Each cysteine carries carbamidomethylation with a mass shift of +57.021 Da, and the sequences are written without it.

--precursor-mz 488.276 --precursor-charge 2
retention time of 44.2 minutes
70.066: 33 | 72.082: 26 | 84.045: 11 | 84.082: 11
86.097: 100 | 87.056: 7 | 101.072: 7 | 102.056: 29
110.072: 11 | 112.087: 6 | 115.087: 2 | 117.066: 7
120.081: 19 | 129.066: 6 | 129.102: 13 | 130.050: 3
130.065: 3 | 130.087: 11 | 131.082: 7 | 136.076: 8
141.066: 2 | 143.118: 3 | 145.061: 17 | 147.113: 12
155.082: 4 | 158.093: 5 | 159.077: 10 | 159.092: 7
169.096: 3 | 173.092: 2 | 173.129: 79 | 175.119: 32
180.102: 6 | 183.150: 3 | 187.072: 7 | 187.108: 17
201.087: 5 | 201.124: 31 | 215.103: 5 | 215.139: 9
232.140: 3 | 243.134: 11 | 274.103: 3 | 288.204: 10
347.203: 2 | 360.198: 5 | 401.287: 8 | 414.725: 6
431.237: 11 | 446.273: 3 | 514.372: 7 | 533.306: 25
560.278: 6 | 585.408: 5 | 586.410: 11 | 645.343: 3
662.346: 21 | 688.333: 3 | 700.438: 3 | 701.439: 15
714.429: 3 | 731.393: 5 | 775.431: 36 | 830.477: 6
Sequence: SILESVATR [99%]
Mods: none
Formula: C41H74N12O15
Monoisotopic mass: 974.5397 Da
Explained intensity: 58%
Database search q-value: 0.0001
Order not fixed by the main ion series: S1-I2, A7-T8
Peak identities: 72.082 = V immonium, 84.045 = E-H2O immonium, 86.097 = L/I immonium, 102.056 = E immonium, 112.087 = R-NH3 immonium, 155.082 = internal AT-H2O, 158.093 = y1-NH3, 169.096 = internal SV-H2O, 173.092 = internal AT, 173.129 = a2, 175.119 = y1, 187.108 = internal SV, 201.124 = b2, 215.139 = internal LE-CO, 243.134 = internal LE, 347.203 = y3, 446.273 = y4, 533.306 = y5, 662.346 = y6, 775.431 = y7
Likely co-fragmented peptide: DVEWTAAGAEAANR, 3+, precursor 487.56. Ions: 215.103 = b2, 360.198 = y3, 431.237 = y4, 560.278 = y5, 688.333 = y7

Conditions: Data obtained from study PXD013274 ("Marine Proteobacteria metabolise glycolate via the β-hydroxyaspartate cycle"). Organism(s): Paracoccus denitrificans PD1222. Conditions of this sample: strain: PD1222; material: cells; time: mid-exponential phase; extract: SDS lysate, tryptic peptides (SP3). enzyme=trypsin. Instrument = Q Exactive.